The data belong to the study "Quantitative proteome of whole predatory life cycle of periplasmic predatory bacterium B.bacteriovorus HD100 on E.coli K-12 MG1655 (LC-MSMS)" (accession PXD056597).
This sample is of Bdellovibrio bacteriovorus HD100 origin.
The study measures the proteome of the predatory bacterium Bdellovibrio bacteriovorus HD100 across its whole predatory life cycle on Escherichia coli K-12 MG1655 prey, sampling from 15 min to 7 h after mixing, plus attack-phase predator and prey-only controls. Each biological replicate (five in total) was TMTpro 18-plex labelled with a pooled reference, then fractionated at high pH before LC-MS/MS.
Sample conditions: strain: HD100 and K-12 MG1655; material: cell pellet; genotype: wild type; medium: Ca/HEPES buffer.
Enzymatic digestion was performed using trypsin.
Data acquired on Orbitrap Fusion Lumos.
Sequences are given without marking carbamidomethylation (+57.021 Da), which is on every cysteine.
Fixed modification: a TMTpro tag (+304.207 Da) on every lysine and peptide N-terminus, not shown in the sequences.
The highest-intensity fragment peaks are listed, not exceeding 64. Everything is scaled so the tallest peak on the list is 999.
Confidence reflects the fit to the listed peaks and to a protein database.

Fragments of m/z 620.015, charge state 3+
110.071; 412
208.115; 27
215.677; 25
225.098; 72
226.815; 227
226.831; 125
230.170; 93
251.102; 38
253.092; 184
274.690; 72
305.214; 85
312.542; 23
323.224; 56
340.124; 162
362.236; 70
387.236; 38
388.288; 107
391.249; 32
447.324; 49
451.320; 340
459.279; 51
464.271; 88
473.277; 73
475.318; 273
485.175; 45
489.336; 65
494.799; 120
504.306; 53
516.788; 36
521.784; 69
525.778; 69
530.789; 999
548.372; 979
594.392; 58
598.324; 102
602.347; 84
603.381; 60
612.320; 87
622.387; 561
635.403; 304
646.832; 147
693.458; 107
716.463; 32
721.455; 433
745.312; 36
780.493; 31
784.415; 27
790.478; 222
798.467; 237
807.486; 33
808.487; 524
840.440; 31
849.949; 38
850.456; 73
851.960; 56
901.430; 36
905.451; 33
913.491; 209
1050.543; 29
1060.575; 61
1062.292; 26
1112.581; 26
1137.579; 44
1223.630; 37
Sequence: GIFVSHDYSPK, probability 0.99
Mods: only the fixed ones
Calculated mass: 1857.0282 Da
Bond coverage: 10 of 10
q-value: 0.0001
Protein's organism: Bdellovibrio bacteriovorus
Assigned peaks: 451.320: y(1) | 548.372: y(2) | 274.690: y(2)(2+) | 635.403: y(3) | 798.467: y(4) | 913.491: y(5) | 1050.543: y(6) | 525.778: y(6)(2+) | 1137.579: y(7) | 362.236: b(1) | 475.318: b(2) | 622.387: b(3) | 721.455: b(4) | 808.487: b(5) | 473.277: b(6)(2+) | 1060.575: b(7) | 530.789: b(7)(2+) | 1223.630: b(8) | 612.320: b(8)(2+) | 790.478: b(5)-H2O | 464.271: b(6)-H2O(2+) | 521.784: b(7)-H2O(2+) | 646.832: b(9)-H2O(2+) | 447.324: a(2) | 594.392: a(3) | 693.458: a(4) | 780.493: a(5) | 225.098: int SH | 251.102: int YS | 253.092: int HD | 340.124: int SHD | 110.071: imm(H) | 305.214: whole tag